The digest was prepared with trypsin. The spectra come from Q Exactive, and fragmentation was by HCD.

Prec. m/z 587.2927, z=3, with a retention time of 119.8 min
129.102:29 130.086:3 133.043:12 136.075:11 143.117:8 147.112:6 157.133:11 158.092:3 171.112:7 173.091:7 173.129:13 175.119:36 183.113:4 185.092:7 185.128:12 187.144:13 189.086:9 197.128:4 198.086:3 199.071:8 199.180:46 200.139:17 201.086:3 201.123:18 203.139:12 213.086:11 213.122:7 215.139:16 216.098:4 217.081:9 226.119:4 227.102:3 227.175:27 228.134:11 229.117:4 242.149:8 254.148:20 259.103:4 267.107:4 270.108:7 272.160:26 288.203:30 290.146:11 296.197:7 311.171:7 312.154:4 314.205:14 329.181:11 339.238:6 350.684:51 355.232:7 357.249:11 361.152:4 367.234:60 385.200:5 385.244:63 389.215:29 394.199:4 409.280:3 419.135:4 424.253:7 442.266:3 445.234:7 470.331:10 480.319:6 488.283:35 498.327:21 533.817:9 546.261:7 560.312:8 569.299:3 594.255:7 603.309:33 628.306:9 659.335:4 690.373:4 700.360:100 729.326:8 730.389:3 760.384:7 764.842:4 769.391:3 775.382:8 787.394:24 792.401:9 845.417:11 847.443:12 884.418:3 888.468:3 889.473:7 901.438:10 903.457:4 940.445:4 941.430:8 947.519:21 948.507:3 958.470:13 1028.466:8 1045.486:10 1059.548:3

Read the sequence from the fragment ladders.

The precursor ion at m/z 587.2927 carries charge 3+, so its neutral mass is 1758.856 Da.

y series, read from the C-terminus, starting from water plus a proton (19.018):
y1 175.119: +156.101 = R
y2 290.146: +115.027 = D
y3 389.215: +99.069 = V
y4 488.283: +99.068 = V
y5 603.309: +115.026 = D
y6 700.360: +97.051 = P
y7 787.394: +87.034 = S
y8 901.438: +114.044 = N
y10 1045.486: +144.048 = a gap that could be G + S
How far from the last y ion to MH+? 714.38 = a stretch of undetermined residues

With a proton (1.007) as the starting point, the b ladder from the N-terminus reads:
b2 227.175: +226.168 = maybe L/I + L/I
b3 355.232: +128.057 = Q
b4 442.266: +87.034 = S

Between the cleavages of b 442.266 and y 1045.486, by the precursor mass: 273.12 = a gap that could be C(+57.02) + L/I, or S + W

Sequence with mass gaps: <gap 226.168>QS<gap 273.12><gap 144.048>NSPDVVDR.

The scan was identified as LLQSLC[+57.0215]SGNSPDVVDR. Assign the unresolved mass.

LL accounts for the 226.168 gap (calc. 226.168).
LC[+57.0215] accounts for the 273.12 gap (calc. 273.115).
SG accounts for the 144.048 gap (calc. 144.053).
Total: 1758.857 Da calculated, 1758.856 Da from the precursor.

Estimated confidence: 99%
Peak labels: immonium C(cam) = 133.043; y_1-NH3 = 158.092; y_1 = 175.119; a_2 = 199.180; b_2 = 227.175; internal SGN = 259.103; y_2 = 290.146; internal LQS-H2O = 311.171; internal PDV = 312.154; internal LQS = 329.181; y_6++ = 350.684; b_3 = 355.232; internal SLC[+57.0215] = 361.152; y_7-H2O++ = 385.200; y_3 = 389.215; y_7++ = 394.199; internal C[+57.0215]SGN = 419.135; b_4-H2O = 424.253; b_4 = 442.266; y_4 = 488.283; y_11-H2O++ = 594.255; y_5 = 603.309; y_6 = 700.360; y_7-H2O = 769.391; y_7 = 787.394; y_8-NH3 = 884.418; y_8 = 901.438; y_9-H2O = 940.445; y_9-NH3 = 941.430; y_10-NH3 = 1028.466; y_10 = 1045.486